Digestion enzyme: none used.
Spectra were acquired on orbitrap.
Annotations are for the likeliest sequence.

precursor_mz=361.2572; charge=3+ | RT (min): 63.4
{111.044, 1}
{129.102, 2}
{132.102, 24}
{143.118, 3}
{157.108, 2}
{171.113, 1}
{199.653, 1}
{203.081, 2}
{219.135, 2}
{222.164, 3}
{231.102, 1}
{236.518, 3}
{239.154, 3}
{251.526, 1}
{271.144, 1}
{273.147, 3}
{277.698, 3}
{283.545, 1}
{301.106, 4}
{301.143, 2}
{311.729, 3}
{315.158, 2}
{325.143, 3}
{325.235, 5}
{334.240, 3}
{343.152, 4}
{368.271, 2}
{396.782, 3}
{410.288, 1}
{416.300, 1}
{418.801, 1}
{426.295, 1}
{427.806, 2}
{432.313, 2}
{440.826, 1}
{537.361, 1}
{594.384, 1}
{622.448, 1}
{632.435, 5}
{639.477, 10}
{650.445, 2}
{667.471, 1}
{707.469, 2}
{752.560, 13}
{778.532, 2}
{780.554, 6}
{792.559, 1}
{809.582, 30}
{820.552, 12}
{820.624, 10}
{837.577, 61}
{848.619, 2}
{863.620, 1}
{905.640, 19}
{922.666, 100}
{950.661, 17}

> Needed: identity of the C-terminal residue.
Residue: leucine or isoleucine (L/I).

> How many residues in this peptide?
Peptide length = 9 residues.

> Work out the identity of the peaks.
a8 = 922.67; b7 = 837.58; a7 = 809.58; y1 = 132.10; b8 = 950.66; a6 = 752.56; b7-NH3 = 820.55; a5 = 639.48; b6 = 780.55; b5-H2O 2+ = 325.24; b4 2+ = 277.70; b5 2+ = 334.24; b5-NH3 = 650.45; b2 2+ = 157.11; b7-H2O 2+ = 410.29; b4-NH3 = 537.36; b3 = 426.30; b5 = 667.47

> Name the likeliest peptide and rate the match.
RRIKLLGIL
Estimated probability: 99%
Other candidates: none in contention

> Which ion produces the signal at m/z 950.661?
The peak at m/z 950.661 is b8: the first 8 residues (RRIKLLGI), charge 1+.

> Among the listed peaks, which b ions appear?
b2, b3, b4, b5, b6, b7 and b8.

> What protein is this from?
N-acetyllactosaminide beta-1,3-N-acetylglucosaminyltransferase 2 (B3GNT2, Q9NY97), residues 6 to 14.

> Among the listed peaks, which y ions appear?
y1.